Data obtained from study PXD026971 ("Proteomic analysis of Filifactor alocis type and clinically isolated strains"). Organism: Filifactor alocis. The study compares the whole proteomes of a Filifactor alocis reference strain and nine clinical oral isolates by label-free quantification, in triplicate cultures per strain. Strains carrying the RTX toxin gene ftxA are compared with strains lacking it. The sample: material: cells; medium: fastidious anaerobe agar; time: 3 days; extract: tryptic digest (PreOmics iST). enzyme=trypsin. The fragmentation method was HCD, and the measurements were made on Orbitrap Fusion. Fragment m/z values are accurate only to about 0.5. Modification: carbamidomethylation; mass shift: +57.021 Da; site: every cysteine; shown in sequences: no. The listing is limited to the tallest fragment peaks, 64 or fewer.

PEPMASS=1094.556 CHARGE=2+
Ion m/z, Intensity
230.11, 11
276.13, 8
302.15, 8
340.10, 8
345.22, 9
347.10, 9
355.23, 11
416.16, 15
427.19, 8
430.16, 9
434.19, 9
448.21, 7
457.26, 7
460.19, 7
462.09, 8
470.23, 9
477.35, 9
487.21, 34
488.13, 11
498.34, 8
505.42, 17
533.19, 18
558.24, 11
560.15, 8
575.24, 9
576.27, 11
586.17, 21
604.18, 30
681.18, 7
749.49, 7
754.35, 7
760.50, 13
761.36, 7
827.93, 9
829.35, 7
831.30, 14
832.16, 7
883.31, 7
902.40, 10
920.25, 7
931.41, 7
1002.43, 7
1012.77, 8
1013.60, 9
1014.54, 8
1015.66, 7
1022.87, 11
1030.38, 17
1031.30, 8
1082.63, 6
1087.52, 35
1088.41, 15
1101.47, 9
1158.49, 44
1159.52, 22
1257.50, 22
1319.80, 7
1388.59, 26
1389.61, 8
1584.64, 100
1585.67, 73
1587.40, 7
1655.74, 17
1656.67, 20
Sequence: FGVSAAAPVMVAGGAAAGGAAVEEK (prob. 0.99)
Modifications: none | Calculated monoisotopic mass: 2187.0994 Da | Matched intensity: 64% | Cleavages seen: 10 of 24 | Source protein: Large ribosomal subunit protein bL12 (rplL, D6GQ77) | Protein's organism: Filifactor alocis | Measured neutral mass: 2187.097 Da | Residues the ladder does not order: F1-A5, P8-V9, G13-A15, A17-A20, A21-K25
Ion assignments:
575.24,y5
831.30,y9
902.40,y10 +A
1087.52,y13 +GGA
1158.49,y14 +A
1257.50,y15 +V
1388.59,y16 +M
1584.64,y18 +PV
1655.74,y19 +A
462.09,b5
533.19,b6 +A
604.18,b7 +A
931.41,b10 +PVM
1101.47,b12 +VA
487.21,y4-NH3
558.24,y5-NH3
586.17,b7-H2O
434.19,a5
576.27,a7
1002.43,a11
1030.38,y12 or b11
488.13,y4-NH3 isotope
832.16,y9 isotope
1088.41,y13 isotope
1159.52,y14 isotope
1389.61,y16 isotope
1585.67,y18 isotope